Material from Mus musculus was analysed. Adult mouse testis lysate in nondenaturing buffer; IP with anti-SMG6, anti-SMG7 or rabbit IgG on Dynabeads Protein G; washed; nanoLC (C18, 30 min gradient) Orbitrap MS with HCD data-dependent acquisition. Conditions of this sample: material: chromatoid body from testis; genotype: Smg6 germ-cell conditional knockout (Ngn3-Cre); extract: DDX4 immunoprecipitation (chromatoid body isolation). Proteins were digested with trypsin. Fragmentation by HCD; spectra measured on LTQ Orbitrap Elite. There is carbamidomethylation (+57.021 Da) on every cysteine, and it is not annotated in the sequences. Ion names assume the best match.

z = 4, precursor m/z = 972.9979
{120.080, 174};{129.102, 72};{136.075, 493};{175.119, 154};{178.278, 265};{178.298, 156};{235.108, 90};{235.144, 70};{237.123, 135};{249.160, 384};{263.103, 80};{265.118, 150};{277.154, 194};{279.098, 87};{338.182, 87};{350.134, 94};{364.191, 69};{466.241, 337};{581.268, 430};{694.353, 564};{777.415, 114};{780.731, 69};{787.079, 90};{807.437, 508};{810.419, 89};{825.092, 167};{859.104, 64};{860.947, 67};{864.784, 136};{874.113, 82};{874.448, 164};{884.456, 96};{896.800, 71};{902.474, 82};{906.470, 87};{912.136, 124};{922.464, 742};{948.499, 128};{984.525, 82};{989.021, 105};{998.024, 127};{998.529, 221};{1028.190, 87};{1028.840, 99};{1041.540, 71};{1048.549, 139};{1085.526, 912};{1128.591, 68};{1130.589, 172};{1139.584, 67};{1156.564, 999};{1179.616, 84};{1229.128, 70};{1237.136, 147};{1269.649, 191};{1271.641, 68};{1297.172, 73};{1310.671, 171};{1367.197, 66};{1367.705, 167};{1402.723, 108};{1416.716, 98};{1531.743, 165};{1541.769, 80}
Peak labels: 175.12 = y1; 338.18 = y2; 466.24 = y3; 581.27 = y4; 694.35 = y5; 807.44 = y6; 922.46 = y7; 1085.53 = y8; 1156.56 = y9; 1269.65 = y10; 1416.72 = y11; 1531.74 = y12; 277.15 = b2; 364.19 = b3; 884.46 = b15(2+); 948.50 = b16(2+); 998.02 = b17(2+); 1048.55 = b18(2+); 1179.62 = b20(2+); 1237.14 = b21(2+); 825.09 = b21(3+); 1310.67 = b22(2+); 874.11 = b22(3+); 1367.20 = b23(2+); 1402.72 = b24(2+); 1541.77 = b26(2+); 1028.19 = b26(3+); 989.02 = b17-H2O(2+); 249.16 = a2; 235.11 = internal-AY; 237.12 = internal-TY-CO; 263.10 = internal-DF; 265.12 = internal-TY; 279.10 = internal-YD; 350.13 = internal-AYD; 120.08 = immonium F; 136.08 = immonium Y; 874.45 = b22(3+) 13C; 998.53 = b17(2+) 13C; 1367.71 = b23(2+) 13C
Candidates: {"LYSEFLGKRPWFAGDKVTYVDFLAYDILDQYR": 0.99}
Modifications: none; Elemental formula: C186H266N42O50; Calculated mass: 3887.9563 Da; Mass error: +1.6 ppm; Explained intensity: 80%; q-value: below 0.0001; Neutral mass: 3887.962 Da; Residues the ladder does not order: L1-Y2, E4-D15, Y19-V20